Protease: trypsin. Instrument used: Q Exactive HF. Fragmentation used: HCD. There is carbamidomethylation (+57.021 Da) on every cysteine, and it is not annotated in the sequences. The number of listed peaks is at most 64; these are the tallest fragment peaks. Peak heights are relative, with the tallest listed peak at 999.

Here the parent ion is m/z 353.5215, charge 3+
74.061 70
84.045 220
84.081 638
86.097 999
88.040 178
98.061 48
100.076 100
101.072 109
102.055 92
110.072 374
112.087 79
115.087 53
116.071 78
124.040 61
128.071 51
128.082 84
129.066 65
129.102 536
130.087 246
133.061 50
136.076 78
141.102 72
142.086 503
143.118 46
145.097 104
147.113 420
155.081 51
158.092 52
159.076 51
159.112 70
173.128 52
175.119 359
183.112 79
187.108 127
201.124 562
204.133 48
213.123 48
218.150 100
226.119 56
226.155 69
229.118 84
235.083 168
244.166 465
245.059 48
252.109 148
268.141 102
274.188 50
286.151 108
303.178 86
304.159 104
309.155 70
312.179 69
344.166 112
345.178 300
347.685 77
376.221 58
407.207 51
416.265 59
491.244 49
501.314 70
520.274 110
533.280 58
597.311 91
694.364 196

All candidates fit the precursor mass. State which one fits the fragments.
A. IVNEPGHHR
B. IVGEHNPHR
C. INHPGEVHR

Option C, INHPGEVHR.

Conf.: 90%
Assigned peaks:
* 175.119 = y1
* 312.179 = y2
* 597.311 = y5
* 694.364 = y6
* 347.685 = y6 2+
* 158.092 = y1-NH3
* 407.207 = y7-H2O 2+
* 84.045 = imm(E-H2O)
* 86.097 = imm(L/I)
* 102.055 = imm(E)
* 110.072 = imm(H)
* 112.087 = imm(R-NH3)